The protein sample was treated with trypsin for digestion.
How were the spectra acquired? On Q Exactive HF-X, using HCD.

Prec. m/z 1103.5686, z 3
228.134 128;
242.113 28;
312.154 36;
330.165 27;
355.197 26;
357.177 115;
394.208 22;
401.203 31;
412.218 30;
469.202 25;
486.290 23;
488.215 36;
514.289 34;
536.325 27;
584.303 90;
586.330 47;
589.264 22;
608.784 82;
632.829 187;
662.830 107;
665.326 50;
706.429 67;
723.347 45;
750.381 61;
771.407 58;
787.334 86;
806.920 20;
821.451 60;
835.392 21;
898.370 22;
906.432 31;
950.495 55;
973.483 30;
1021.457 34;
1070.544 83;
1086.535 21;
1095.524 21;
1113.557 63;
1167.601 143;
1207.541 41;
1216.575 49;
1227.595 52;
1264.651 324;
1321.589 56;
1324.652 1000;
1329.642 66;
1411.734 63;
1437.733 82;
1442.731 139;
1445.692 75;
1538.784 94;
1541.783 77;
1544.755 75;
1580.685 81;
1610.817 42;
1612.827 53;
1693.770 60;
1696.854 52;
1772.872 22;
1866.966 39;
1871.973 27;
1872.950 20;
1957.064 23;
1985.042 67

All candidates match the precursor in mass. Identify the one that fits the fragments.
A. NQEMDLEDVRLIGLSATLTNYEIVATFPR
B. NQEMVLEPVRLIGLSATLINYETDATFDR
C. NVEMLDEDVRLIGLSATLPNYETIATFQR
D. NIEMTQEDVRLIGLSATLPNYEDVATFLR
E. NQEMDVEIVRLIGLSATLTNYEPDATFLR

Answer: D, NIEMTQEDVRLIGLSATLPNYEDVATFLR. Series b and y, matched ions: 0 for A, 0 for B, 0 for C, 25 for D and 2 for E.

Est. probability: 99%
Matched peaks:
  228.134 b2
  357.177 b3
  488.215 b4
  536.325 y4
  589.264 b5
  608.784 b10 2+
  662.830 y11 2+
  665.326 b11 2+
  706.429 y6
  750.381 b13 2+
  806.920 b14 2+
  821.451 y7
  950.495 y8
  1113.557 y9
  1216.575 b10
  1227.595 y10
  1324.652 y11
  1329.642 b11
  1437.733 y12
  1442.731 b12
  1538.784 y13
  1612.827 b14
  1696.854 y15
  1866.966 y17
  1985.042 b18
Another precursor seems to contribute: VAYAQIDWHDFVVVETVDFQPNEQGNFPPPTTPEELGAR/4 at m/z 1104.03, with y10 1070.544, y11 1167.601, y12 1264.651, b12 1445.692, b13 1544.755, b15 1772.872